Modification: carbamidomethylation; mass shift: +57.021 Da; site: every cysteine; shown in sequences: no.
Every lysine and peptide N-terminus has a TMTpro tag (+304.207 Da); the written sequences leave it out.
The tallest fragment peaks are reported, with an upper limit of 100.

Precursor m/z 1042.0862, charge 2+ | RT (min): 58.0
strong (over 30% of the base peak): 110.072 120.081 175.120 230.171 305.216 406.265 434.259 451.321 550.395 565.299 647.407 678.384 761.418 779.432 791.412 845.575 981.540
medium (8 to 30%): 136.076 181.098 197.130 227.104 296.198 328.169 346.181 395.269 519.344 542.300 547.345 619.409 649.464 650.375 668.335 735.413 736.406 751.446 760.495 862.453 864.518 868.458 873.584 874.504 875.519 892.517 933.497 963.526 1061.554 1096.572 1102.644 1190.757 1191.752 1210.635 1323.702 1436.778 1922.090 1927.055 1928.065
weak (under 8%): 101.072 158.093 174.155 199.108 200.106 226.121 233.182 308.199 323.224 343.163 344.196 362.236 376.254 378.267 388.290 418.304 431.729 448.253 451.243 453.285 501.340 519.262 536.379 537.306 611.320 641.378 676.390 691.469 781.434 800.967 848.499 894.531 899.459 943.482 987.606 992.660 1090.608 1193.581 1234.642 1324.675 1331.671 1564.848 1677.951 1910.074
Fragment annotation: 175.120 -> y1+ +R, 448.253 -> y4+ +SSV, 611.320 -> y5+ +Y, 668.335 -> y6+ +G, 781.434 -> y7+ +I, 868.458 -> y8+ +S, 981.540 -> y9+ +L, 1096.572 -> y10+ +D, 1210.635 -> y11+ +N, 1323.702 -> y12+ +L, 1436.778 -> y13+ +L, 1564.848 -> y14+ +Q, 1677.951 -> y15+ +L, 406.265 -> b1+ +T, 519.344 -> b2+ +L, 647.407 -> b3+ +Q, 760.495 -> b4+ +L, 873.584 -> b5+ +L, 987.606 -> b6+ +N, 1102.644 -> b7+ +D, 158.093 -> y1-NH3+, 344.196 -> y3-NH3+, 963.526 -> y9-H2O+, 1193.581 -> y11-NH3+, 501.340 -> b2-H2O+, 378.267 -> a1+, 619.409 -> a3+, 343.163 -> int(LND), 101.072 -> imm(Q), 136.076 -> imm(Y), 305.216 -> whole tag
Sequence: TLQLLNDLSIGYSSVR
How sure: 90%
Modifications: only the fixed ones | Matched intensity: 33% | Protein match: Exportin-7 (Xpo7, Q9EPK7) | Observed mass: 2082.158 Da
Likely interfering peptide: EMLTLPTFPVVVK [z=2] - 451.321 -> y1+, 550.395 -> y2+, 565.299 -> b2+, 649.464 -> y3+, 678.384 -> b3+, 779.432 -> b4+, 892.517 -> b5+, 1190.757 -> y8+

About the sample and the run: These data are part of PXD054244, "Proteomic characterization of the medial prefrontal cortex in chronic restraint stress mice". The specimen is from Mus musculus. Sample conditions: material: medial prefrontal cortex. The protease used was trypsin. Measured on Orbitrap Fusion Lumos.